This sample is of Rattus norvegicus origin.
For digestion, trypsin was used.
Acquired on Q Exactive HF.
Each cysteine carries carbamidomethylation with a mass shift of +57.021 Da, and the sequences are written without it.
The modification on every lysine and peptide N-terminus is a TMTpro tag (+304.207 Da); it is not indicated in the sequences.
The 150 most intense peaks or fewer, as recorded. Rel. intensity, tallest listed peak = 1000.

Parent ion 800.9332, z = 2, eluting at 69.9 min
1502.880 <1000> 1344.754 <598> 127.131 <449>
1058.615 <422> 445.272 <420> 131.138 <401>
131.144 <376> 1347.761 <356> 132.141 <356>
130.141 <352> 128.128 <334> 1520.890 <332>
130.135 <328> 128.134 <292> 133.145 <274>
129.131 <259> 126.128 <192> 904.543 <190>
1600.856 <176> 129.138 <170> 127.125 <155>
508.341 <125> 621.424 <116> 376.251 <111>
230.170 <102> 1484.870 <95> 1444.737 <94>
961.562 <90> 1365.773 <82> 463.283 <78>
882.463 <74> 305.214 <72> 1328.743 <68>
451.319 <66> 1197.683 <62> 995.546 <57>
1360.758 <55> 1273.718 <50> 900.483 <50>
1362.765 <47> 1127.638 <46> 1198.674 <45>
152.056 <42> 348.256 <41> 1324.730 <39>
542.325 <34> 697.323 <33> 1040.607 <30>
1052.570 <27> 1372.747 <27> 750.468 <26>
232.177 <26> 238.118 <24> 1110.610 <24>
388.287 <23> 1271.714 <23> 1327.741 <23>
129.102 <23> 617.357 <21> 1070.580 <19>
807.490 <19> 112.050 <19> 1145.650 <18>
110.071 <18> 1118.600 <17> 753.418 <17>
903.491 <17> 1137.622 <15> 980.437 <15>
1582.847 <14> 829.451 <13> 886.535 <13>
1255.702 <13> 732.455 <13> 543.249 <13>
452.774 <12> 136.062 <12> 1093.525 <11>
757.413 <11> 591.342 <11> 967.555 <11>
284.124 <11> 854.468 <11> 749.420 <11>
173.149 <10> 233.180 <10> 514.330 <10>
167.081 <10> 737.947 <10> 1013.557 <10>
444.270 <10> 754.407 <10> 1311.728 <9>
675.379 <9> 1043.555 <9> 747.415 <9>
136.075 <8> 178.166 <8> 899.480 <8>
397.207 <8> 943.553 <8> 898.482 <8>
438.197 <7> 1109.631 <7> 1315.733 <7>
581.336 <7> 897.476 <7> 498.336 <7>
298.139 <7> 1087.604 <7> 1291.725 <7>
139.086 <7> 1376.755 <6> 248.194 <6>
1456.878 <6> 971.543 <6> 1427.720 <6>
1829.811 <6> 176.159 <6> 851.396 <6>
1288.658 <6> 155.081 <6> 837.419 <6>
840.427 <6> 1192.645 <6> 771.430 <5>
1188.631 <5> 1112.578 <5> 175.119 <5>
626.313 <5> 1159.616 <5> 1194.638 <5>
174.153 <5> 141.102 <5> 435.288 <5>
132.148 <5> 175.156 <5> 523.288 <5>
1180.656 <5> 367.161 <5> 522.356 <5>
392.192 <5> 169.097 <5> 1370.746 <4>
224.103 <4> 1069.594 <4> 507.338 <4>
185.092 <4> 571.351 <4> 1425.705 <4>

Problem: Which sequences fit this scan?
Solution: AS[Phospho]PGPGELGK, 99%

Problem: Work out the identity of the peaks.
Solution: 451.319 is y1 | 508.341 is y2 | 621.424 is y3 | 750.468 is y4 | 807.490 is y5 | 904.543 is y6 | 452.774 is y6++ | 961.562 is y7 | 1058.615 is y8 | 376.251 is b1 | 543.249 is b2 | 697.323 is b4 | 851.396 is b6 | 980.437 is b7 | 1093.525 is b8 | 732.455 is y4-H2O | 886.535 is y6-H2O | 943.553 is y7-H2O | 1040.607 is y8-H2O | 1127.638 is y9-H3PO4 | 445.272 is b2-H3PO4 | 542.325 is b3-H3PO4 | 753.418 is b6-H3PO4 | 882.463 is b7-H3PO4 | 995.546 is b8-H3PO4 | 1052.570 is b9-H3PO4 | 348.256 is a1 | 1600.856 is p | 284.124 is int PGE | 397.207 is int PGEL | 438.197 is int PGPGE | 305.214 is whole tag | 126.128 is reporter | 127.125 is reporter | 127.131 is reporter | 128.128 is reporter | 128.134 is reporter | 129.131 is reporter | 129.138 is reporter | 130.135 is reporter | 130.141 is reporter | 131.138 is reporter | 131.144 is reporter | 132.141 is reporter | 132.148 is reporter | 133.145 is reporter

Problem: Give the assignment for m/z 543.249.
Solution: The signal at m/z 543.249 corresponds to b2, namely the first 2 residues (AS), charge 1+.

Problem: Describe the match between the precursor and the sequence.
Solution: Theoretical m/z = 800.9332, thus error = 0.0 ppm.

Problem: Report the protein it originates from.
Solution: Transcription factor SOX-10 (Sox10, O55170), residues 44 to 53.

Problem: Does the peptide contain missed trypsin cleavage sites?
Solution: There are none.